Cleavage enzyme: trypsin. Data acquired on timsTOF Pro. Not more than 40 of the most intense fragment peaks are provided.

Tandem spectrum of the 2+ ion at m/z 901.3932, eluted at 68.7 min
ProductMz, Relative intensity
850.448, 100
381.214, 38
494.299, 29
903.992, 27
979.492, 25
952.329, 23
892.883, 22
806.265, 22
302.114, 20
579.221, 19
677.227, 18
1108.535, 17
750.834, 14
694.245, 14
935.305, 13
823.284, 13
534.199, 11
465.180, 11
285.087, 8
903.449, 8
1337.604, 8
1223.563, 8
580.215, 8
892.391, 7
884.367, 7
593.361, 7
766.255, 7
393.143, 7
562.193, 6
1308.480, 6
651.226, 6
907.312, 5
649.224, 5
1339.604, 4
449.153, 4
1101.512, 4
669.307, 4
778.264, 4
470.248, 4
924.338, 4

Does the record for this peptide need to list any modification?
Yes, carbamidomethylation on C9.

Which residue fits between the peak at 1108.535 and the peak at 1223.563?
The gap equals 115.028 and corresponds to aspartate (D), which has a residue mass of 115.027.

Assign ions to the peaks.
381.214: y3 +SFK
494.299: y4 +I
593.361: y5 +V
850.448: y7 +PC(+57.02)
979.492: y8 +E
1108.535: y9 +E
1223.563: y10 +D
1337.604: y11 +N
669.307: y11(2+)
750.834: y12(2+) +Y
302.114: b2 +WD
465.180: b3 +Y
579.221: b4 +N
694.245: b5 +D
823.284: b6 +E
952.329: b7 +E
1308.480: b10 +PC(+57.02)V
562.193: b4-NH3
677.227: b5-NH3
806.265: b6-NH3
935.305: b7-NH3
924.338: a7
892.391: precursor-H2O(2+)
892.883: precursor-NH3(2+)
393.143: internal DYN

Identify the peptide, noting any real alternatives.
{"WDYNDEEPC(+57.02)VISFK": "99%"}